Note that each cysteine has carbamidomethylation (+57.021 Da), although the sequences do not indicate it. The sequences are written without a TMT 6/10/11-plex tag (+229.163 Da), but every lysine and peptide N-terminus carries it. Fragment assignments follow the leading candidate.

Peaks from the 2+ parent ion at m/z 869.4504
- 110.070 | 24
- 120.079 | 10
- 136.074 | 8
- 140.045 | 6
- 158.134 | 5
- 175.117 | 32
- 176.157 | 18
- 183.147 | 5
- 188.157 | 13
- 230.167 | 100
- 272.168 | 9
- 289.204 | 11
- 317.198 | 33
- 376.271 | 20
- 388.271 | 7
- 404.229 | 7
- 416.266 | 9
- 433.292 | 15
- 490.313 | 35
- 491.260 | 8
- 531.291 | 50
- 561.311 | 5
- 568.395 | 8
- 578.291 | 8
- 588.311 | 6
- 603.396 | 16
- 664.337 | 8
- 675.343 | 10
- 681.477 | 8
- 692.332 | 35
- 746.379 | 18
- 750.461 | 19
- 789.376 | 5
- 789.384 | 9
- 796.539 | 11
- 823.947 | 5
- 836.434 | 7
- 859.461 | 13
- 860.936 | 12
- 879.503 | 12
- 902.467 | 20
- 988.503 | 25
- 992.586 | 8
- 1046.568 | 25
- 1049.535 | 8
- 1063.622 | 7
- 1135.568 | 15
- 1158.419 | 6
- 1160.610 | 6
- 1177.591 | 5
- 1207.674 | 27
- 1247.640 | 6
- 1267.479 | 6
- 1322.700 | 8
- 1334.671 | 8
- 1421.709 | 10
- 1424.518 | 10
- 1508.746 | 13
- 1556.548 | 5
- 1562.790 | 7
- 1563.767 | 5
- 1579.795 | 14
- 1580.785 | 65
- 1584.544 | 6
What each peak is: 175.117 (y1 +R) | 561.311 (y4 +CLL) | 836.434 (y6 +FQ) | 1046.568 (y8 +PI) | 1160.610 (y9 +N) | 1247.640 (y10 +S) | 1334.671 (y11 +S) | 1421.709 (y12 +S) | 317.198 (b1 +S) | 404.229 (b2 +S) | 491.260 (b3 +S) | 578.291 (b4 +S) | 692.332 (b5 +N) | 789.384 (b6 +P) | 902.467 (b7 +I) | 1049.535 (b8 +F) | 1177.591 (b9 +Q) | 289.204 (a1) | 664.337 (a5) | 860.936 (precursor-NH3++) | 120.079 (imm F) | 230.167 (whole tag)
Match: SSSSNPIFQCLLR
Confidence: firm
Monoisotopic mass: 1736.9082 Da
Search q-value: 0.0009
Source protein: MACPF domain-containing protein (NEMVEDRAFT_v1g166322, A7S4G2)
Protein's organism: Nematostella vectensis
Peptide ends: one end was not made by the enzyme
Residues whose order the peaks leave open: C10-L12

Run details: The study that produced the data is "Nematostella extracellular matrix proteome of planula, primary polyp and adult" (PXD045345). The origin of the sample is Nematostella vectensis. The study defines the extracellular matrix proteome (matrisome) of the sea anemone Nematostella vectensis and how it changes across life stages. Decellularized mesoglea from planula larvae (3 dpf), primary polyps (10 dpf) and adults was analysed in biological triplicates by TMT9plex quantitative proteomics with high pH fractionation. Sample details: material: decellularized mesoglea (extracellular matrix). Digest: trypsin. MS instrument: Q Exactive.